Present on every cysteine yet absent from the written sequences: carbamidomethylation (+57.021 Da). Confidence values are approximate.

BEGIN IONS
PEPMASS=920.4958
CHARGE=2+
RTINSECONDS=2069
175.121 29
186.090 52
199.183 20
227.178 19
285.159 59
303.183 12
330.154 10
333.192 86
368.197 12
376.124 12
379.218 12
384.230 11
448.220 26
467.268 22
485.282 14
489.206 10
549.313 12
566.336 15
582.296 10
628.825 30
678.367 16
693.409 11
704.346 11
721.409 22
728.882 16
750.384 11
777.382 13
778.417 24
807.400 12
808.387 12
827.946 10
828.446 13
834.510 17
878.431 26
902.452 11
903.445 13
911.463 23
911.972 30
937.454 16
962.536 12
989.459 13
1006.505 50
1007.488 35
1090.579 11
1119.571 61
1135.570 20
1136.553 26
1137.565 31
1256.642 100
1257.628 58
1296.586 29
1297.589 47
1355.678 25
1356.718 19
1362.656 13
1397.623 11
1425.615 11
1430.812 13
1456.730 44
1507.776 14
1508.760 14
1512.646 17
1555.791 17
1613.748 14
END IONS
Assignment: GQVVTVHLQTSLEN[Deamidated]GTR (near certain, 99%)
Mods: deamidation on N14
Elemental formula: C77H130N24O28
Theoretical neutral mass: 1838.9486 Da
Explained intensity: 55%
Bond coverage: 12 of 16
Protein match: Peptidyl-prolyl cis-trans isomerase FKBP8 (FKBP8, Q14318)
Species: Homo sapiens
Residues the ladder does not order: G1-Q2, S11-E13, G15-T16
Peak annotations: y1 = 175.121, y3 = 333.192, y4 = 448.220, y7 = 777.382, y8 = 878.431, y9 = 1006.505, y10 = 1119.571, y11 = 1256.642, y11²⁺ = 628.825, y12²⁺ = 678.367, y13 = 1456.730, y13²⁺ = 728.882, y14²⁺ = 778.417, y15²⁺ = 827.946, b2 = 186.090, b3 = 285.159, b4 = 384.230, b5 = 485.282, b7 = 721.409, b9 = 962.536, b14 = 1507.776, y9-NH3 = 989.459, b5-H2O = 467.268, b6-H2O = 566.336, a7 = 693.409, precursor-NH3²⁺ = 911.972, y15²⁺+i = 828.446

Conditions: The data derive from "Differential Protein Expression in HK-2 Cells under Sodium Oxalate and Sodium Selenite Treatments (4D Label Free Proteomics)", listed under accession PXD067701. Sample source (organism): Homo sapiens. Digestion of the proteins employed trypsin. Instrument and fragmentation method: Q Exactive, HCD.